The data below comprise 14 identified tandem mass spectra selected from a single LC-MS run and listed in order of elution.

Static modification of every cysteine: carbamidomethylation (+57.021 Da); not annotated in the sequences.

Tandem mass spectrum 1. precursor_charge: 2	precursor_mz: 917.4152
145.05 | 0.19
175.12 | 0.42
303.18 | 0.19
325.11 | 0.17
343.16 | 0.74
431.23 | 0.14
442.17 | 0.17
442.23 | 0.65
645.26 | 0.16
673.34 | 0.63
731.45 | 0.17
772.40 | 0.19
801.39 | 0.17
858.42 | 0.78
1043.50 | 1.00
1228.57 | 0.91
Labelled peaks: 175.12 -> y1 +R, 303.18 -> y2 +Q, 431.23 -> y3 +Q, 673.34 -> y6 +GGQ, 801.39 -> y7 +Q, 858.42 -> y8 +G, 1043.50 -> y10 +GQ, 1228.57 -> y12 +GQ, 645.26 -> b7-H2O
Candidate peptides:
1) EFGSGQGQGQGQGGQQQR (confidence 90%)

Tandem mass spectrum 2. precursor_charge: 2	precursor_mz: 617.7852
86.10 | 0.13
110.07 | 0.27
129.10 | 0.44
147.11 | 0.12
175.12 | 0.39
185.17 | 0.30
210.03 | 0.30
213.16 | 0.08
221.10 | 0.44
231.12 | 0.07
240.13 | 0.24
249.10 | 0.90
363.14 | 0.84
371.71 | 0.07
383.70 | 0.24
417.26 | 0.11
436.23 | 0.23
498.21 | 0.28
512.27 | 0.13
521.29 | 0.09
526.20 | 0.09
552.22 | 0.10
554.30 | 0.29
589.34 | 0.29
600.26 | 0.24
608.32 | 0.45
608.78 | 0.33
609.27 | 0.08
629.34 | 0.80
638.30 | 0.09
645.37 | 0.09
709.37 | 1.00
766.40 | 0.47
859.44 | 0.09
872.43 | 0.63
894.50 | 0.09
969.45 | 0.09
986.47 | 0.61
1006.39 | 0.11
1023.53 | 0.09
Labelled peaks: 175.12 -> y1 +R, 521.29 -> y4 +SMK, 608.32 -> y5 +S, 709.37 -> y6 +T, 872.43 -> y7 +Y, 986.47 -> y8 +N, 249.10 -> b2 +(-17.03)-QH, 363.14 -> b3 +N, 526.20 -> b4 +Y, 969.45 -> y8-NH3, 221.10 -> a2, 498.21 -> a4, 608.78 -> parent-H2O^2, 609.27 -> parent-NH3^2, 110.07 -> immonium H
Candidate peptides:
1) (-17.03)-QHNYTSSMKR (confidence 99%)
Probable co-eluting peptide: LVEKHPDGGRK [z=2] - 147.11 -> y1, 213.16 -> b2, 417.26 -> y4, 629.34 -> y6, 766.40 -> y7, 1023.53 -> y9

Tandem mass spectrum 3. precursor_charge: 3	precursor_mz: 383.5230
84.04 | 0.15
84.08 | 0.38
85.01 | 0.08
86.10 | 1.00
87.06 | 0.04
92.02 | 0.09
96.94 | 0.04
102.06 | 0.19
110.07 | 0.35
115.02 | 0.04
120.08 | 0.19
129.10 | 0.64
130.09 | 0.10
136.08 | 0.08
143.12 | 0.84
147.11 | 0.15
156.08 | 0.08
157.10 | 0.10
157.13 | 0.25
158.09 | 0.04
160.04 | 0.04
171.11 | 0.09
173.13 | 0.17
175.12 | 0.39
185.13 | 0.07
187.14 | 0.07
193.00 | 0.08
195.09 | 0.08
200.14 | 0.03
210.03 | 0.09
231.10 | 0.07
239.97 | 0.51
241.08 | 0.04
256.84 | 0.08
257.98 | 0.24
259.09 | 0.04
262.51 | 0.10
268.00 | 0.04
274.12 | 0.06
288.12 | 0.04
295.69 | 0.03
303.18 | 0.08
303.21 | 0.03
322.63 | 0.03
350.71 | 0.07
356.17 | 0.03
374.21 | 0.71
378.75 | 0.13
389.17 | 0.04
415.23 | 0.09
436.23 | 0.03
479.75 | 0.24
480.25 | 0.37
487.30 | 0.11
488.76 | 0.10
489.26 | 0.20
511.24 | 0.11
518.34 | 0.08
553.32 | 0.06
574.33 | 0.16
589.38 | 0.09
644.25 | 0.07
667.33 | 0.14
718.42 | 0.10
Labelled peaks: 175.12 -> y1 +R, 303.18 -> y2 +Q, 374.21 -> y3 +A, 487.30 -> y4 +I, 574.33 -> y5 +S, 389.17 -> b3 +NHH, 195.09 -> b3^2, 288.12 -> b5^2 +GE, 158.09 -> y1-NH3, 644.25 -> b6-H2O, 322.63 -> b6-H2O^2, 87.06 -> a1, 84.04 -> immonium E-H2O, 86.10 -> immonium L/I, 102.06 -> immonium E, 110.07 -> immonium H
Candidate peptides:
1) NHHGESIAQR (confidence 99%)

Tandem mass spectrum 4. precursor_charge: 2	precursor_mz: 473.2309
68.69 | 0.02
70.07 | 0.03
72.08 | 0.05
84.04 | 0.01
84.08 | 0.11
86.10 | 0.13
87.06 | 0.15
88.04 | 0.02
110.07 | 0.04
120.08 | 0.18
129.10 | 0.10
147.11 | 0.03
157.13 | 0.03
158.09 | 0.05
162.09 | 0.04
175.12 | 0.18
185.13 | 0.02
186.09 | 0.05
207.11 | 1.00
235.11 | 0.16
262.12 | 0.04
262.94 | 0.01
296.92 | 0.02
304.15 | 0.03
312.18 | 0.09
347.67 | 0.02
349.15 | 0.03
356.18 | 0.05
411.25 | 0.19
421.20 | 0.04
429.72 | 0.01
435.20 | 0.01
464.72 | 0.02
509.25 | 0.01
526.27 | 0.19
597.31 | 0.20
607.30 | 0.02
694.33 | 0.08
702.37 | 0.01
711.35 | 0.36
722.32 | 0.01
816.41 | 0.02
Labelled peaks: 175.12 -> y1 +R, 312.18 -> y2 +H, 411.25 -> y3 +V, 526.27 -> y4 +D, 597.31 -> y5 +A, 711.35 -> y6 +N, 356.18 -> y6^2, 429.72 -> y7^2 +F, 235.11 -> b2 +SF, 349.15 -> b3 +N, 158.09 -> y1-NH3, 509.25 -> y4-NH3, 694.33 -> y6-NH3, 347.67 -> y6-NH3^2, 421.20 -> y7-NH3^2, 207.11 -> a2, 464.72 -> parent-NH3^2, 186.09 -> internal NA, 262.12 -> internal FN, 72.08 -> immonium V, 87.06 -> immonium N, 88.04 -> immonium D, 110.07 -> immonium H, 120.08 -> immonium F
Candidate peptides:
1) SFNADVHR (confidence 99%)

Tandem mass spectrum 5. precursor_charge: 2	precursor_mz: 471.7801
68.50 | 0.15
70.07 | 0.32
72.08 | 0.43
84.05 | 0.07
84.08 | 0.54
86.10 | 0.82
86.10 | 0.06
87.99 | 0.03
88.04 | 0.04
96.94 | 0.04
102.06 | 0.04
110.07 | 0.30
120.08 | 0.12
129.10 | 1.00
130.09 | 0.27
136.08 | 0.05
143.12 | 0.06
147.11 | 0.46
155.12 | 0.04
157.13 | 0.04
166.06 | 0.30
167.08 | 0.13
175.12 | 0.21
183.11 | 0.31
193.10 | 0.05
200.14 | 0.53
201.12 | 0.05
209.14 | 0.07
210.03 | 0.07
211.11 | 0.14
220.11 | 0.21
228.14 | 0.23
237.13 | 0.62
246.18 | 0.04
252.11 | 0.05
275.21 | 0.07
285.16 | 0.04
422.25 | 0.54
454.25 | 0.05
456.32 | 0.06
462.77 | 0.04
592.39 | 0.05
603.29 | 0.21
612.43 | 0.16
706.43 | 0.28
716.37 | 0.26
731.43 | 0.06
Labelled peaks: 147.11 -> y1 +K, 275.21 -> y2 +K, 592.39 -> y5 +IGF, 706.43 -> y6 +N, 422.25 -> y7^2 +H, 237.13 -> b2 +VH, 129.10 -> y1-H2O, 130.09 -> y1-NH3, 209.14 -> a2, 462.77 -> parent-H2O^2, 200.14 -> internal NI-CO, 228.14 -> internal NI, 252.11 -> internal HN, 285.16 -> internal NIG, 72.08 -> immonium V, 84.08 -> immonium K-NH3, 86.10 -> immonium L/I, 110.07 -> immonium H, 120.08 -> immonium F
Candidate peptides:
1) VHNIGFKK (confidence 98%)

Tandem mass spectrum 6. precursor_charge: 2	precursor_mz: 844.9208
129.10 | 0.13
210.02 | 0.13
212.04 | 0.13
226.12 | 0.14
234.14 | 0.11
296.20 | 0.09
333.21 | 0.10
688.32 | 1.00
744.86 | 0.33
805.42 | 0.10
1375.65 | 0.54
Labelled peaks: 234.14 -> y2 +SK, 333.21 -> y3 +V, 805.42 -> y8, 1375.65 -> y13, 688.32 -> y13^2, 744.86 -> y14^2 +L, 129.10 -> y1-H2O, 296.20 -> b3-H2O, 226.12 -> internal PQ
Candidate peptides:
1) ISLPQSEEGKGDDVSK (confidence 90%)

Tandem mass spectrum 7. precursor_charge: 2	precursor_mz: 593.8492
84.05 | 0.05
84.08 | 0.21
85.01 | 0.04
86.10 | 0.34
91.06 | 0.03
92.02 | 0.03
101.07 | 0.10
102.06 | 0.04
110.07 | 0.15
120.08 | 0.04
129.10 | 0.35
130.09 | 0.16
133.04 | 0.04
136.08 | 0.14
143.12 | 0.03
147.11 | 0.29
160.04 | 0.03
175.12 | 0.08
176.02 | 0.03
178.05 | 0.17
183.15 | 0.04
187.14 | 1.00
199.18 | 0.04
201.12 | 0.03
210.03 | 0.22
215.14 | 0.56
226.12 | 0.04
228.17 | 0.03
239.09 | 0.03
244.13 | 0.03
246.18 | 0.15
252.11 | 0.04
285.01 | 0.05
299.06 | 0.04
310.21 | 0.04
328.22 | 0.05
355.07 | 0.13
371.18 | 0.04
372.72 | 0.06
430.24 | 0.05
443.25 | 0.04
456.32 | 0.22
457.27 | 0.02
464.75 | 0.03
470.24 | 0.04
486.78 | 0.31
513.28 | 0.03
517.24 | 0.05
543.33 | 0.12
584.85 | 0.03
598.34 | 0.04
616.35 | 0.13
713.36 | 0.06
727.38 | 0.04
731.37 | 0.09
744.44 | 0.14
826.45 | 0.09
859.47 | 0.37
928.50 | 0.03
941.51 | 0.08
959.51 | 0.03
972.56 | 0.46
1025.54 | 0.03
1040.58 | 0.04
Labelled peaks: 147.11 -> y1 +K, 246.18 -> y2 +V, 456.32 -> y4 +PL, 616.35 -> y5 +C, 744.44 -> y6 +K, 372.72 -> y6^2, 859.47 -> y7 +D, 430.24 -> y7^2, 972.56 -> y8 +L, 486.78 -> y8^2, 543.33 -> y9^2 +L, 215.14 -> b2 +TL, 328.22 -> b3 +L, 443.25 -> b4 +D, 731.37 -> b6 +KC, 941.51 -> b8 +PL, 1040.58 -> b9 +V, 129.10 -> y1-H2O, 130.09 -> y1-NH3, 228.17 -> y2-H2O, 310.21 -> b3-H2O, 713.36 -> b6-H2O, 187.14 -> a2, 584.85 -> parent-H2O^2, 244.13 -> internal DK, 371.18 -> internal CPL, 470.24 -> internal CPLV, 517.24 -> internal LDKC, 84.08 -> immonium K-NH3, 86.10 -> immonium L/I, 133.04 -> immonium C(cam)
Candidate peptides:
1) TLLDKCPLVK (confidence 99%)

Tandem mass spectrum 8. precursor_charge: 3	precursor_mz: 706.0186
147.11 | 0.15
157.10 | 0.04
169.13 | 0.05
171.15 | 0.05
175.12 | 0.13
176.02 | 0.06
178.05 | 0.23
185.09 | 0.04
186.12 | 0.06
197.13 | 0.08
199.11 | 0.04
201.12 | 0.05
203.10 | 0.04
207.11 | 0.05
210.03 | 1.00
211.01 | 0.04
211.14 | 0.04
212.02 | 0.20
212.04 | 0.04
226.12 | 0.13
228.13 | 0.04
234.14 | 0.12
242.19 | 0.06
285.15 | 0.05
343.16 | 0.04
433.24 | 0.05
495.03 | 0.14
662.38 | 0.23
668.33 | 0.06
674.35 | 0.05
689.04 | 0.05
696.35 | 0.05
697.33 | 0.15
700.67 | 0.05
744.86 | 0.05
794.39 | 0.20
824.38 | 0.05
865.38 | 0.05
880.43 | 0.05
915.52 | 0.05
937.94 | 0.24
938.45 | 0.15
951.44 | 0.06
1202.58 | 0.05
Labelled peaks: 147.11 -> y1 +K, 234.14 -> y2 +S, 433.24 -> y5 +GAA, 794.39 -> y8 +VMM, 1202.58 -> y12, 880.43 -> y18^2, 937.94 -> y19^2 +D, 242.19 -> b2 +LK
Candidate peptides:
1) LKDATVSQAGDHVVMMGAASK (confidence 90%)

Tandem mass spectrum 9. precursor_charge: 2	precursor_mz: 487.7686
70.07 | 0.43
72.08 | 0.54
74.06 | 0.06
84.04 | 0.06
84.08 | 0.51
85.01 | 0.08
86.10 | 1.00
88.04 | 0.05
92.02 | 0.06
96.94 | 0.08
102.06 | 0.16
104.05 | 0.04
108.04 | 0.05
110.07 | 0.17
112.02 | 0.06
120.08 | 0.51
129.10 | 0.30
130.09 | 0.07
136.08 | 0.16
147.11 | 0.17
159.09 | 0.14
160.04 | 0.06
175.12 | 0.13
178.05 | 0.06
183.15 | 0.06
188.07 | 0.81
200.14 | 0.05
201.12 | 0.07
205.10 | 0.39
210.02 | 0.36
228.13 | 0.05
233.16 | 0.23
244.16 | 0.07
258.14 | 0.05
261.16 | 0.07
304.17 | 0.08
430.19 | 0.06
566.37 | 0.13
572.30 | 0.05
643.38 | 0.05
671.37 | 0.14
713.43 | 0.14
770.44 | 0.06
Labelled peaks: 205.10 -> y1 +W, 304.17 -> y2 +V, 572.30 -> b6, 671.37 -> b7 +V, 770.44 -> b8 +V, 643.38 -> a7, 228.13 -> internal GAV, 72.08 -> immonium V, 84.08 -> immonium K-NH3, 86.10 -> immonium L/I, 88.04 -> immonium D, 159.09 -> immonium W
Candidate peptides:
1) KISDGAVVW (confidence 90%)

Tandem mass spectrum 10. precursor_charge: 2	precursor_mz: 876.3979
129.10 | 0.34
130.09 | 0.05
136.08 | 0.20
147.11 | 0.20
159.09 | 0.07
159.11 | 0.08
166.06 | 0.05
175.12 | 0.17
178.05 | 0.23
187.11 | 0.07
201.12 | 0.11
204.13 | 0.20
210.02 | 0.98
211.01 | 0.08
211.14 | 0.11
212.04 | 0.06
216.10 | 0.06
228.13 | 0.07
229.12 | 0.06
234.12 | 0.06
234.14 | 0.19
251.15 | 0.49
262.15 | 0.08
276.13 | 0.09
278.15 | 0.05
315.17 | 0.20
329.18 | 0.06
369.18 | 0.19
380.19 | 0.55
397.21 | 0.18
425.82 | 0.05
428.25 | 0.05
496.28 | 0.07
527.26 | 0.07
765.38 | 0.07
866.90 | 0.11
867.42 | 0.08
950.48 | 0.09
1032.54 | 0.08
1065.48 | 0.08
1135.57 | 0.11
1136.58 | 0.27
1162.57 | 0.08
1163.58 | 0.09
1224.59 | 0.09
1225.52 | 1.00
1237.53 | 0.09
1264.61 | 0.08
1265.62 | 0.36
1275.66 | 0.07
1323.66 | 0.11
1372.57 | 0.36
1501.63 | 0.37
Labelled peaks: 175.12 -> y1 +R, 1225.52 -> y10, 1501.63 -> y12 +EF, 251.15 -> b2 +LH, 380.19 -> b3 +E, 527.26 -> b4 +F, 276.13 -> internal AFG
Candidate peptides:
1) LHEFPAFGMVQCCR (confidence 90%)

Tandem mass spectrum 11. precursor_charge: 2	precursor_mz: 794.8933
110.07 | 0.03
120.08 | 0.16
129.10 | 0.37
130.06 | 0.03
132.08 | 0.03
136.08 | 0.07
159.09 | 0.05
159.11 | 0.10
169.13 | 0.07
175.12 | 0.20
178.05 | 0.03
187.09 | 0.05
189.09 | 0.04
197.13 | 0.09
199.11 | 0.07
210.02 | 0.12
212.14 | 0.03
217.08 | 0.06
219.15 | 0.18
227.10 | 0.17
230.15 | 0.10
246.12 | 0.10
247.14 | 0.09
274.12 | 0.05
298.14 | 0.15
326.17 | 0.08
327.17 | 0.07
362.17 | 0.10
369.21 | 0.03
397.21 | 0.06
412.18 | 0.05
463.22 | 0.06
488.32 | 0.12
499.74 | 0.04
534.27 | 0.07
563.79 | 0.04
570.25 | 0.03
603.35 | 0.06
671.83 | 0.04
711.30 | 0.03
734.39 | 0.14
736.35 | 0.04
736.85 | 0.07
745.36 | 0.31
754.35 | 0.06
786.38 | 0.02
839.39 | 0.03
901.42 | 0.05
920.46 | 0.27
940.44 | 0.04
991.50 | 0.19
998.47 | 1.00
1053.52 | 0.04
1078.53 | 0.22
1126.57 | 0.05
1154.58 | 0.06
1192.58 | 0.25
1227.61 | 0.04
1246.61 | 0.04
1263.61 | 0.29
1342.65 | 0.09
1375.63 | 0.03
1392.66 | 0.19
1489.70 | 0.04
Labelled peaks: 175.12 -> y1 +R, 488.32 -> y4 +TVI, 603.35 -> y5 +D, 734.39 -> y6 +M, 920.46 -> y7 +W, 991.50 -> y8 +A, 1078.53 -> y9 +S, 1192.58 -> y10 +N, 1263.61 -> y11 +A, 1392.66 -> y12 +E, 1489.70 -> y13 +P, 745.36 -> y13^2, 197.13 -> b2 +VP, 326.17 -> b3 +E, 397.21 -> b4 +A, 1375.63 -> y12-NH3, 736.35 -> y13-H2O^2, 736.85 -> y13-NH3^2, 169.13 -> a2, 369.21 -> a4, 786.38 -> parent-NH3^2, 189.09 -> internal DT-CO, 199.11 -> internal PE-CO, 217.08 -> internal DT, 227.10 -> internal PE, 298.14 -> internal PEA, 412.18 -> internal PEAN, 570.25 -> internal PEANSA, 159.09 -> immonium W
Candidate peptides:
1) VPEANSAWMDTVIR (confidence 99%)
Probable co-eluting peptide: FVDTKPFGYPFDR [z=2] - 247.14 -> b2, 362.17 -> b3, 463.22 -> b4, 534.27 -> y4, 754.35 -> y6, 901.42 -> y7, 998.47 -> y8, 1126.57 -> y9, 1227.61 -> y10, 1342.65 -> y11

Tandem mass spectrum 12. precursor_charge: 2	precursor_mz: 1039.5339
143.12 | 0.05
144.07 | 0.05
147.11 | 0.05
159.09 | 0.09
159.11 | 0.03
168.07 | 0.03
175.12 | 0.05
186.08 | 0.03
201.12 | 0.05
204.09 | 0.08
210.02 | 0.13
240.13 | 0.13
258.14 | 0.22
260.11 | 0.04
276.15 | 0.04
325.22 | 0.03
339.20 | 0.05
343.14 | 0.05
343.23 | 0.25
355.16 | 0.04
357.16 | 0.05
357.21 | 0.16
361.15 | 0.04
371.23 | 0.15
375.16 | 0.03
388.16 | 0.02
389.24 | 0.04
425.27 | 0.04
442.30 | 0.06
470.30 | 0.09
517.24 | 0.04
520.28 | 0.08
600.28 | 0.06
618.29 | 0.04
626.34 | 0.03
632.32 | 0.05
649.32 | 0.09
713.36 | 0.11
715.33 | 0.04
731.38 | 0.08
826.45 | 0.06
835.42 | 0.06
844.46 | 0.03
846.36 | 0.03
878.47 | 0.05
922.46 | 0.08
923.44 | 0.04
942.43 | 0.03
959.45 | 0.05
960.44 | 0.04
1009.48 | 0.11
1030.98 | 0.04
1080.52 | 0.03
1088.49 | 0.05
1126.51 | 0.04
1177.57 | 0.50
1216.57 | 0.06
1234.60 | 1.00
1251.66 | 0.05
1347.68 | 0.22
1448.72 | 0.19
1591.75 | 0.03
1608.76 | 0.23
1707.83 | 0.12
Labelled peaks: 147.11 -> y1 +K, 276.15 -> y2 +E, 389.24 -> y3 +L, 520.28 -> y4 +M, 649.32 -> y5 +E, 835.42 -> y7 +SV, 922.46 -> y8 +S, 1009.48 -> y9 +S, 1080.52 -> y10 +A, 1177.57 -> y11 +P, 1234.60 -> y12 +G, 1347.68 -> y13 +I, 1448.72 -> y14 +T, 1608.76 -> y15 +C, 1707.83 -> y16 +V, 201.12 -> b2 +LS, 258.14 -> b3 +G, 371.23 -> b4 +I, 470.30 -> b5 +V, 731.38 -> b7 +CT, 844.46 -> b8 +I, 240.13 -> b3-H2O, 713.36 -> b7-H2O, 826.45 -> b8-H2O, 343.23 -> a4, 442.30 -> a5, 260.11 -> internal VC, 339.20 -> internal IGPA, 343.14 -> internal VCT-H2O, 357.21 -> internal SGIV, 361.15 -> internal VCT
Candidate peptides:
1) LSGIVCTIGPASSSVEMLEK (confidence 99%)

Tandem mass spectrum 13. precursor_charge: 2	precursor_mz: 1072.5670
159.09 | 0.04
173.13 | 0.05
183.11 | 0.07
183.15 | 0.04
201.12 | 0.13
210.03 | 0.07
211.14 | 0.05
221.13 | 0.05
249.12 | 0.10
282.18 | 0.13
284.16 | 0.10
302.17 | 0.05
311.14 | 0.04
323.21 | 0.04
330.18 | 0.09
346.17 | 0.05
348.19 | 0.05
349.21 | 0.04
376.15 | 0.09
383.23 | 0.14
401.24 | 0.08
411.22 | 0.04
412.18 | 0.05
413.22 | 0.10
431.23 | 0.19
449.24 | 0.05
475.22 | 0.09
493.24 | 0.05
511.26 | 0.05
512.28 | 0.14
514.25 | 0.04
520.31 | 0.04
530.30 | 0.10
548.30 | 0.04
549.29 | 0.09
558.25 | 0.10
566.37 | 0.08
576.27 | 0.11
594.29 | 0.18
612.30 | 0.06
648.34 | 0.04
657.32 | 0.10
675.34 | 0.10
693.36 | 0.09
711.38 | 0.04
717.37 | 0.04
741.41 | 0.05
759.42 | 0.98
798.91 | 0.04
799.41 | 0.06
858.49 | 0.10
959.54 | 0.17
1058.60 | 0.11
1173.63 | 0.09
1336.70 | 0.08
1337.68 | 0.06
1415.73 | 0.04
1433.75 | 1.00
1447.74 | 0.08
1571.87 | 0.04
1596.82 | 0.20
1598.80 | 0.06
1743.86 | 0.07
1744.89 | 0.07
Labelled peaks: 349.21 -> y3 +TTK, 549.29 -> y5 +AE, 759.42 -> y7 +PI, 858.49 -> y8 +V, 959.54 -> y9 +T, 1058.60 -> y10 +V, 1173.63 -> y11 +D, 1336.70 -> y12 +Y, 1433.75 -> y13 +P, 717.37 -> y13^2, 1596.82 -> y14 +Y, 798.91 -> y14^2, 1743.86 -> y15 +F, 201.12 -> b2 +VT, 401.24 -> b4 +VT, 548.30 -> b5 +F, 711.38 -> b6 +Y, 741.41 -> y7-H2O, 1415.73 -> y13-H2O, 183.11 -> b2-H2O, 282.18 -> b3-H2O, 383.23 -> b4-H2O, 530.30 -> b5-H2O, 693.36 -> b6-H2O, 173.13 -> a2, 520.31 -> a5, 183.15 -> internal PI-CO, 211.14 -> internal PI, 221.13 -> internal TF-CO, 249.12 -> internal TF, 284.16 -> internal TVT-H2O, 302.17 -> internal TVT, 311.14 -> internal FY, 330.18 -> internal VTF-H2O, 348.19 -> internal VTF, 376.15 -> internal PYD, 411.22 -> internal PIAE, 412.18 -> internal TFY, 449.24 -> internal TVTF, 475.22 -> internal PYDV, 511.26 -> internal VTFY, 675.34 -> internal PYDVTV, 799.41 -> y14^2 isotope
Candidate peptides:
1) VTVTFYPYDVTVPIAETTK (confidence 99%)

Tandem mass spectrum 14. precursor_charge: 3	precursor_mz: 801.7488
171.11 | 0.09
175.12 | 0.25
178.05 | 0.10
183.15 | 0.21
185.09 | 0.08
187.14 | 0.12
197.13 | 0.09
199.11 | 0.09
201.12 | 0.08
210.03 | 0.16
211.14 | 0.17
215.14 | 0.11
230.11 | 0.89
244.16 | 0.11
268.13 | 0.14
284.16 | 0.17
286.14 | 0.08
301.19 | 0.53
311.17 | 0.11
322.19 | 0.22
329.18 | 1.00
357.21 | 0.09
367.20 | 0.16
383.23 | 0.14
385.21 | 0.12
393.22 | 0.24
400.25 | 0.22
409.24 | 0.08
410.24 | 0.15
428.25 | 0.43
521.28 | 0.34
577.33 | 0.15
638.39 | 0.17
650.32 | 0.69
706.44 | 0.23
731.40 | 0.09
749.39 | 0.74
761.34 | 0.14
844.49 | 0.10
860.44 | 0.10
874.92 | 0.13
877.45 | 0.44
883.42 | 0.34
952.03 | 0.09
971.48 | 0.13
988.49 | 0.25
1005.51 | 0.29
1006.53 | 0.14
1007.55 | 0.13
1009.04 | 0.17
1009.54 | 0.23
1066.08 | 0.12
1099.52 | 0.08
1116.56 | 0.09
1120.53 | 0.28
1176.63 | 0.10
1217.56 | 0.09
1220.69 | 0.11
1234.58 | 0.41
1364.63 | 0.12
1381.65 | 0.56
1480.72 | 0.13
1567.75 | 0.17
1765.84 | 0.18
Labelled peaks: 175.12 -> y1 +R, 322.19 -> y2 +F, 393.22 -> y3 +A, 521.28 -> y4 +Q, 650.32 -> y5 +E, 749.39 -> y6 +V, 877.45 -> y7 +Q, 1005.51 -> y8 +Q, 1120.53 -> y9 +D, 1234.58 -> y10 +N, 1381.65 -> y11 +F, 1480.72 -> y12 +V, 1567.75 -> y13 +S, 1765.84 -> y15 +PT, 883.42 -> y15^2, 988.49 -> y17^2 +PL, 230.11 -> b3 +TGA, 329.18 -> b4 +V, 428.25 -> b5 +V, 638.39 -> b7 +PL, 1217.56 -> y10-NH3, 874.92 -> y15-NH3^2, 311.17 -> b4-H2O, 410.24 -> b5-H2O, 301.19 -> a4, 400.25 -> a5, 171.11 -> internal AV, 183.15 -> internal PL-CO, 197.13 -> internal VP, 199.11 -> internal PT, 211.14 -> internal PL, 268.13 -> internal PTS-H2O, 286.14 -> internal PTS, 385.21 -> internal PTSV, 409.24 -> internal PLPT
Candidate peptides:
1) TGAVVPLPTSVFNDQQVEQAFR (confidence 99%)

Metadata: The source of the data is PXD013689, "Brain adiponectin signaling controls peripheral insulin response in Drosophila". The sample material stems from Drosophila melanogaster. Co-immunoprecipitation mass spectrometry was used to find endogenous interactors of the Drosophila adiponectin receptor (AdipoR). Myc-tagged AdipoR was pulled down with anti-Myc beads from larvae that express it ubiquitously. Wild-type larvae and larvae expressing an unrelated Myc-tagged seven-pass membrane protein (Smo-myc) served as negative controls, and co-expression with human adiponectin served as a positive control, each in triplicate. Experimental condition: material: whole larvae lysate; extract: anti-Myc immunoprecipitation. Digestion enzyme: trypsin. Note that the instrument was Q Exactive.